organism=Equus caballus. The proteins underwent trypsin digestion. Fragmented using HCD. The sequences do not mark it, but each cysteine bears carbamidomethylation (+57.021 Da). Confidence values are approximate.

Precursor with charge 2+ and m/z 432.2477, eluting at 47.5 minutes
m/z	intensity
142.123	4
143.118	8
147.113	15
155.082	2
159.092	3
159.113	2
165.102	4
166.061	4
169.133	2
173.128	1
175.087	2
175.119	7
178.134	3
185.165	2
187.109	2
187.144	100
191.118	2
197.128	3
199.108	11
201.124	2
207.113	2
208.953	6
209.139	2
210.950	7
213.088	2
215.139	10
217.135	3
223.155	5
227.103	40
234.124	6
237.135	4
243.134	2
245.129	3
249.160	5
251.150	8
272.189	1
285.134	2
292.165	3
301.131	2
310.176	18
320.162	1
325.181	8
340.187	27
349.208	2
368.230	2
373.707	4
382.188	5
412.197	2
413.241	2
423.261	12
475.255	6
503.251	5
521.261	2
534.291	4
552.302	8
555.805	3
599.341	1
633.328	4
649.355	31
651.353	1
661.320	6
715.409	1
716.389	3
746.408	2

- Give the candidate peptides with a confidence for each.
  TLPELYK
Chance of being right: 0.98

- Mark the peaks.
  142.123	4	?
143.118	8	?
147.113	15	y1
155.082	2	?
159.092	3	?
159.113	2	?
165.102	4	?
166.061	4	?
169.133	2	?
173.128	1	?
175.087	2	?
175.119	7	?
178.134	3	?
185.165	2	?
187.109	2	?
187.144	100	a2
191.118	2	?
197.128	3	b2-H2O
199.108	11	int PE-CO
201.124	2	?
207.113	2	?
208.953	6	?
209.139	2	?
210.950	7	?
213.088	2	?
215.139	10	b2
217.135	3	?
223.155	5	?
227.103	40	int PE
234.124	6	?
237.135	4	?
243.134	2	int EL
245.129	3	?
249.160	5	?
251.150	8	?
272.189	1	?
285.134	2	?
292.165	3	y2-H2O
301.131	2	?
310.176	18	y2
320.162	1	?
325.181	8	y5++
340.187	27	int LPE
349.208	2	?
368.230	2	?
373.707	4	?
382.188	5	?
412.197	2	?
413.241	2	?
423.261	12	y3
475.255	6	?
503.251	5	int PELY
521.261	2	?
534.291	4	y4-H2O
552.302	8	y4
555.805	3	?
599.341	1	?
633.328	4	?
649.355	31	y5
651.353	1	?
661.320	6	?
715.409	1	?
716.389	3	?
746.408	2	?

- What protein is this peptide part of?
  Tissue alpha-L-fucosidase (FUCA2, A0A9L0RV42), residues 270 to 276 (shared; other genes: 1).